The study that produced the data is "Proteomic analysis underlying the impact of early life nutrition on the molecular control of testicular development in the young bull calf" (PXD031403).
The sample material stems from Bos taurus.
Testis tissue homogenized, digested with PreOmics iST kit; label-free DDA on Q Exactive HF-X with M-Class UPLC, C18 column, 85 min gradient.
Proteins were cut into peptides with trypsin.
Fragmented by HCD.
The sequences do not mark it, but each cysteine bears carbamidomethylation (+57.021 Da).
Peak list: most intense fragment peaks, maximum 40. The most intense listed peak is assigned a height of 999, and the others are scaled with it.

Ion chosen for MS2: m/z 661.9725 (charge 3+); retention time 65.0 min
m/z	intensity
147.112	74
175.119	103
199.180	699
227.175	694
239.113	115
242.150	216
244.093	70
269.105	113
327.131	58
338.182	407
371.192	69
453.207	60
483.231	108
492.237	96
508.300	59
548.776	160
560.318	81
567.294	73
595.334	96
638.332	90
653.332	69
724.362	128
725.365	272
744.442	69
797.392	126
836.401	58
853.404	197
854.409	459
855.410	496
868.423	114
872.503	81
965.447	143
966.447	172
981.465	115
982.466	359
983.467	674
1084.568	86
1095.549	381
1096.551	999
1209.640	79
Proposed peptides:
  ETGGEEWVLDASDSPVHR (probable)
Explained intensity: 35%
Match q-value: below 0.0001
Protein: Myosin IXB (MYO9B, E1BNV7)
Residues: 74-91
Taxon: Bos taurus
Explained peaks:
147.112	74	?
175.119	103	y1
199.180	699	?
227.175	694	?
239.113	115	?
242.150	216	?
244.093	70	internal GGE
269.105	113	?
327.131	58	b4-H2O
338.182	407	?
371.192	69	?
453.207	60	?
483.231	108	y9-H2O 2+
492.237	96	y9 2+
508.300	59	y4
548.776	160	y10 2+
560.318	81	?
567.294	73	?
595.334	96	y5
638.332	90	?
653.332	69	?
724.362	128	?
725.365	272	?
744.442	69	?
797.392	126	y7
836.401	58	?
853.404	197	?
854.409	459	?
855.410	496	?
868.423	114	y8
872.503	81	?
965.447	143	y9-H2O
966.447	172	y9-NH3
981.465	115	?
982.466	359	?
983.467	674	y9
1084.568	86	?
1095.549	381	?
1096.551	999	y10
1209.640	79	?